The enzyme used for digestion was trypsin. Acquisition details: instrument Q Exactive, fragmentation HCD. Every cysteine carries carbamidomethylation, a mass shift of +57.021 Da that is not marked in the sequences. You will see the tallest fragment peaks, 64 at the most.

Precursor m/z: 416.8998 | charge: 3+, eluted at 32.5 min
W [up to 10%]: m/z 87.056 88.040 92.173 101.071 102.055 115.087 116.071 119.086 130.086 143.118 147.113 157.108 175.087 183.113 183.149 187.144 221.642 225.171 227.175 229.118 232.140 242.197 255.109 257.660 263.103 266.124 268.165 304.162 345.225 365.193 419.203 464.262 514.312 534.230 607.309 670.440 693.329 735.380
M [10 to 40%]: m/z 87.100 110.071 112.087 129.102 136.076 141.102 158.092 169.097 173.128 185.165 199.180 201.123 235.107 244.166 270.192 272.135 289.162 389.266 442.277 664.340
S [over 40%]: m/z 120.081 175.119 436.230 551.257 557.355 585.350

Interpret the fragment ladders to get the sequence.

Taking the precursor at m/z 416.8998 with its charge of 3+, we get a neutral mass of 1247.678 Da.

y ions, from the C-terminus, starting at water plus a proton (19.018):
y1 175.119: +156.101 = R
y2 289.162: +114.043 = N
y3 436.230: +147.068 = F
y4 551.257: +115.027 = D
y5 664.340: +113.083 = L/I
y6 735.380: +71.040 = A
From the final y ion to the whole peptide (MH+): 513.30 = an open gap

Reading from the N-terminal end, the b series starts at a proton (1.007):
b2 270.192: +269.185 = a gap that may be L/I + R (this step gives no order)
b4 514.312: +244.120 = a gap that may be F + P, or L/I + M (this step gives no order)
b5 585.350: +71.038 = A

Putting the steps together: <gap 269.185><gap 244.120>ALDFNR. This is not a full sequence. Leu and Ile weigh the same, so both are written L.

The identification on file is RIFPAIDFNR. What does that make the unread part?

269.185 = RI (calculated 269.185)
244.120 = FP (calculated 244.121)
The whole peptide comes to 1247.677 Da, against 1247.678 measured.

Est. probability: 0.99
Peak assignments: y1 at 175.119, y2 at 289.162, y3 at 436.230, y4 at 551.257, y5 at 664.340, y6 at 735.380, b2 at 270.192, b4 at 514.312, b4²⁺ at 257.660, b5 at 585.350, y1-H2O at 157.108, y1-NH3 at 158.092, y2-NH3 at 272.135, y3-NH3 at 419.203, y4-NH3 at 534.230, a2 at 242.197, a3 at 389.266, a5 at 557.355, internal PA-CO at 141.102, internal PA at 169.097, internal ID-CO at 201.123, internal ID at 229.118, internal DF-CO at 235.107, internal DF at 263.103, imm. N at 87.056, imm. D at 88.040, imm. R-NH3 at 112.087, imm. F at 120.081